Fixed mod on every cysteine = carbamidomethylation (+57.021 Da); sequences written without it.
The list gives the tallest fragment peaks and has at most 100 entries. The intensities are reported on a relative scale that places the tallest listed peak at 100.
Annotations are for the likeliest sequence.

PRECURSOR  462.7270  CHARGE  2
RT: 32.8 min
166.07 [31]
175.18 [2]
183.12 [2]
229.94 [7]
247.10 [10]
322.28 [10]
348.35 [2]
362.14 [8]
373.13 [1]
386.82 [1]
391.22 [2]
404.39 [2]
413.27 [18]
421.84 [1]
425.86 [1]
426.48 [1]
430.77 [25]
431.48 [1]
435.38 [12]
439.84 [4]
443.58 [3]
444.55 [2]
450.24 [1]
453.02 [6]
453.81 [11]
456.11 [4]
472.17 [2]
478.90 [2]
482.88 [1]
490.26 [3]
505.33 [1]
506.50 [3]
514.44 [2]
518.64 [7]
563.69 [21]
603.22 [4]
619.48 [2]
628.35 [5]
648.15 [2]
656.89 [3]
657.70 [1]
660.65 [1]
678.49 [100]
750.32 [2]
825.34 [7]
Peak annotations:
  322.28 y2
  435.38 y3
  506.50 y4
  563.69 y5
  678.49 y6
  825.34 y7
  413.27 y7²⁺
  247.10 b2
  362.14 b3
  490.26 b5
  603.22 b6
  750.32 b7
  404.39 y7-H2O²⁺
  391.22 a4
  453.81 prec-H2O²⁺
Top hit: VM[Oxidation]DGALFR
Probability: 0.90
Mods: oxidation on M2; Precursor error: -15.2 ppm; Intensity explained: 63%; Bonds covered: 7 of 7; Protein's organism: Rhizobium johnstonii; Residues the ladder does not order: none

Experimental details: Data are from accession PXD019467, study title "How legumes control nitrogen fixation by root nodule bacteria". Biological source: Rhizobium johnstonii 3841. Sample details: strain: 3841; material: bacterial cells (nodule bacteroids mixed with free-living cells); mix: unlabelled pea nodule bacteroids vs 15N-labelled free-living cells (AMS with succinate). Proteins were proteolysed with trypsin. Acquired on LTQ Orbitrap with CID. The fragment scans are low resolution (about ±0.5 m/z).